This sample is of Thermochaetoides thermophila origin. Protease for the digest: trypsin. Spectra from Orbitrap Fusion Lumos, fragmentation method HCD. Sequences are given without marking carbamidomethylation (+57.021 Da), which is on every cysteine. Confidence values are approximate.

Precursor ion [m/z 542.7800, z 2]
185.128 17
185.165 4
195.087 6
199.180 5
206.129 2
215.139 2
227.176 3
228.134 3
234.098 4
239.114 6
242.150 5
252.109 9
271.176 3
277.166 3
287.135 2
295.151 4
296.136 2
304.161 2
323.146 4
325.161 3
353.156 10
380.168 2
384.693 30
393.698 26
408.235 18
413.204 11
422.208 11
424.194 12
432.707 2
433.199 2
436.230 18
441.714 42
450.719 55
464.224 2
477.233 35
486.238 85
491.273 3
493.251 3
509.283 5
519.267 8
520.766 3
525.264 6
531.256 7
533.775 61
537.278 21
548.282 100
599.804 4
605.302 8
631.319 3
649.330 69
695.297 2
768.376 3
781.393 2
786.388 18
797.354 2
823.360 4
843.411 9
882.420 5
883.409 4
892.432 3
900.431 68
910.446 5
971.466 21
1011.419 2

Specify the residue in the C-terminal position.
Arginine, written R.

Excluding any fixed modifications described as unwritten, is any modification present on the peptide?
No, there is none to report.

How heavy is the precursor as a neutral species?
1083.545 Da = 2 × (m/z − 1.00728).

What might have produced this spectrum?
LAGGHTPFER
Confidence: 99%

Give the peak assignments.
185.13 → b2
195.09 → GH internal
239.11 → HT internal
242.15 → b3
252.11 → GGH internal
287.14 → y2-NH3
296.14 → GHT internal
304.16 → y2
323.15 → AGGH internal
353.16 → GGHT internal
384.69 → y6-H2O(2+)
393.70 → y6(2+)
408.24 → a5
413.20 → y7-H2O(2+)
422.21 → y7(2+)
436.23 → b5
441.71 → y8-H2O(2+)
450.72 → y8(2+)
477.23 → y9-H2O(2+)
486.24 → y9(2+)
509.28 → a6
519.27 → b6-H2O
531.26 → y4-NH3
533.78 → p-H2O(2+)
537.28 → b6
548.28 → y4
631.32 → y5-H2O
649.33 → y5
768.38 → y6-H2O
781.39 → b8
786.39 → y6
843.41 → y7
882.42 → y8-H2O
883.41 → y8-NH3
892.43 → b9-H2O
900.43 → y8
910.45 → b9
971.47 → y9

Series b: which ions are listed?
b2, b3, b5, b6, b8 and b9.